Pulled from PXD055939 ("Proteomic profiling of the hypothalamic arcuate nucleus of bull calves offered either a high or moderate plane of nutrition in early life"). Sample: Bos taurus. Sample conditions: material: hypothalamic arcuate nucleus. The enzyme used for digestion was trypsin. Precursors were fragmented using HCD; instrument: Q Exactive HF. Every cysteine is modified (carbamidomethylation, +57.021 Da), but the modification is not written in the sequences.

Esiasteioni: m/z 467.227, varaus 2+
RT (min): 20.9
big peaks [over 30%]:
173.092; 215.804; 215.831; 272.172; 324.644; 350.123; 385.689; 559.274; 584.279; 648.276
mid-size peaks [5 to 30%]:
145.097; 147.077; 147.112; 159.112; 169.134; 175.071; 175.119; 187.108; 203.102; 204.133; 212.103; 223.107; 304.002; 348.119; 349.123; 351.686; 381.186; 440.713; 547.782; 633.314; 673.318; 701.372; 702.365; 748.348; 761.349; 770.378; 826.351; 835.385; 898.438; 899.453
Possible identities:
  TALPNM(ox)DR: 85%
Explained intensity: 27% | Backbone bonds with an ion: 3 of 7 | Observed mass: 932.439 Da | Residues whose order the peaks leave open: T1-A2, P4-D7
Fragment matches: 145.097 a(2); 173.092 b(2); 175.119 y(1); 324.644 y(5)^2; 381.186 y(6)^2; 584.279 y(5)-CH4SO; 648.276 y(5); 761.349 y(6)